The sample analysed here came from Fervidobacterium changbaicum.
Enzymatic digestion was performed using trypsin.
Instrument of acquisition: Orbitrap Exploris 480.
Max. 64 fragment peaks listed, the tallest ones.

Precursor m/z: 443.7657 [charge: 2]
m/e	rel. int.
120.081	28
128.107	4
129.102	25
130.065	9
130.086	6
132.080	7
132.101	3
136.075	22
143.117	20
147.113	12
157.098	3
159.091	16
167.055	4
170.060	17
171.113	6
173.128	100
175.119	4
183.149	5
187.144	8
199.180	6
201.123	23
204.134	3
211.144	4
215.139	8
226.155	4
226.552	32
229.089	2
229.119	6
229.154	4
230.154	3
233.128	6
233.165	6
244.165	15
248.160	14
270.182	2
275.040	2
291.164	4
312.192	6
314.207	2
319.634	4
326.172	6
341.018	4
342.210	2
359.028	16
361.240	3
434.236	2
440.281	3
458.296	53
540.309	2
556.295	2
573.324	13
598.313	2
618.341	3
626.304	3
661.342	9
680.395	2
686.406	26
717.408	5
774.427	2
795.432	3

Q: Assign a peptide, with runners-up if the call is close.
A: SLIDPLTK - secure, 99%

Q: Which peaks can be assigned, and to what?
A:
ion	m/z
y1-H2O	129.102
y1-NH3	130.086
y1	147.113
a2	173.128
internal PL-CO	183.149
internal LT-CO	187.144
b2	201.123
internal PL	211.144
internal LT	215.139
internal ID	229.119
y2	248.160
internal PLT	312.192
b3	314.207
internal IDP	326.172
y3	361.240
y4-H2O	440.281
y4	458.296
y5-NH3	556.295
y5	573.324
y6	686.406

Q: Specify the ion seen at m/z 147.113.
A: m/z 147.113 represents y1, namely the last residue (K), charge 1+.

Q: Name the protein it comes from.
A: Diguanylate cyclase (CBS1_02115, A0ABX5QQ98), residues 1148 to 1155.

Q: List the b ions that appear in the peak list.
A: b2 and b3.